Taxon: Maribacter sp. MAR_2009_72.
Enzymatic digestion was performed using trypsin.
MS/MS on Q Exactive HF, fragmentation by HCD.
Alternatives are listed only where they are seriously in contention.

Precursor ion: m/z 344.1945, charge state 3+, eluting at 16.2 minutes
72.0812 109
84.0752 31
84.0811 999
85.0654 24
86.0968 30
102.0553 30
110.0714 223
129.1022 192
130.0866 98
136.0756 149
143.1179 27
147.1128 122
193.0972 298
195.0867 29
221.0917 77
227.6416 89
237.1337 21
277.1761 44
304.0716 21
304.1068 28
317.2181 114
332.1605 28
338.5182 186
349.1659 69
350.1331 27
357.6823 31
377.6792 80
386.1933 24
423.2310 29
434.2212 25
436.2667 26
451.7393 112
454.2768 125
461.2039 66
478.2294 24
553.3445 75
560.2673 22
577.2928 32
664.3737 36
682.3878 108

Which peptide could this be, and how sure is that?
KGYQ[Deamidated]VHGLK
Estimated probability: 0.99
Alternatives: n/a

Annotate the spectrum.
Imm-V 72.0812
Imm-K-NH3 84.0811
Imm-L/I 86.0968
Imm-H 110.0714
y1-H2O 129.1022
y1-NH3 130.0866
Imm-Y 136.0756
y1 147.1128
int(GY-CO) 193.0972
int(HG) 195.0867
int(GY) 221.0917
y4++ 227.6416
int(VH) 237.1337
y5++ 277.1761
y3 317.2181
b3-NH3 332.1605
prec-NH3+++ 338.5182
b6-NH3++ 349.1659
int(GYQ[Deamidated]) 350.1331
b6++ 357.6823
b7-NH3++ 377.6792
b7++ 386.1933
y7++ 423.2310
b8-NH3++ 434.2212
y4-H2O 436.2667
y8++ 451.7393
y4 454.2768
b4-NH3 461.2039
b4 478.2294
y5 553.3445
b5-NH3 560.2673
b5 577.2928
y6 682.3878